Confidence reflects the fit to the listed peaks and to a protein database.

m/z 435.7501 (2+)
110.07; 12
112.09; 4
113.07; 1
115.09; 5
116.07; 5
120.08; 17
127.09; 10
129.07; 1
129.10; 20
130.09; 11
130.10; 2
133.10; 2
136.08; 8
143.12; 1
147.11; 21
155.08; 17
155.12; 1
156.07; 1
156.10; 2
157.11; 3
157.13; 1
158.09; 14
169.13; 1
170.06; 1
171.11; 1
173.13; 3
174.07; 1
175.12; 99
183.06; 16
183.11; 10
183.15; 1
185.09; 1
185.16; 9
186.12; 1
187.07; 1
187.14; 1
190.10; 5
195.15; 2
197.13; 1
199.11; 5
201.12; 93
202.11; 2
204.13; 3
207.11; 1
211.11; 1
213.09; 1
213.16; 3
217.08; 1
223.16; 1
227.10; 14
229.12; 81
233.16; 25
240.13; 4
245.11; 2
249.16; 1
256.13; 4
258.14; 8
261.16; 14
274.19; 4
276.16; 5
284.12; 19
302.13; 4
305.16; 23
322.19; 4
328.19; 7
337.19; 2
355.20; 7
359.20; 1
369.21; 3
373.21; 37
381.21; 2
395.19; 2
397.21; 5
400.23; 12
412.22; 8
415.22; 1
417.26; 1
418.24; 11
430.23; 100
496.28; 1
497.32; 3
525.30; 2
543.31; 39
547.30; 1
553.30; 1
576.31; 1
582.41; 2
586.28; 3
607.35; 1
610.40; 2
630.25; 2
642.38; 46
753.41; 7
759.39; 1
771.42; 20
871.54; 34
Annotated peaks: 430.23 (y4) | 201.12 (a2) | 229.12 (b2) | 642.38 (y6) | 543.31 (y5) | 373.21 (y3) | 147.11 (y1) | 771.42 (y7) | 129.10 (y1-H2O) | 284.12 (internal GPE) | 155.08 (internal GP) | 227.10 (internal PE) | 130.09 (y1-NH3) | 127.09 (internal GP-CO) | 185.16 (internal VI-CO) | 412.22 (y4-H2O) | 258.14 (y2-H2O) | 328.19 (b3) | 753.41 (y7-H2O) | 355.20 (y3-H2O) | 199.11 (internal PE-CO) | 276.16 (y2) | 397.21 (internal IGPE) | 213.16 (internal VI) | 525.30 (y5-H2O) | 143.12 (internal IG-CO) | 211.11 (b2-H2O) | 171.11 (internal IG)
Possible peptides:
- VEVIGPEK (99%)
Formula: C39H67N9O13
Monoisotopic mass: 869.4858 Da
Error: -0.2 ppm
Residues the ladder does not order: none

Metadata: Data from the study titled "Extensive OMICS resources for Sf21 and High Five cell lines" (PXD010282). Species listed for the study: Spodoptera frugiperda and Trichoplusia ni. Experimental condition: strain: Sf21; material: cells; extract: tryptic peptides, high pH reversed-phase prefractionated; method: MaxQuant Andromeda peak list, HCD FTMS. Proteins were digested with trypsin. The peak lists were processed by MaxQuant, which moves fragments of known charge to their 1+ m/z.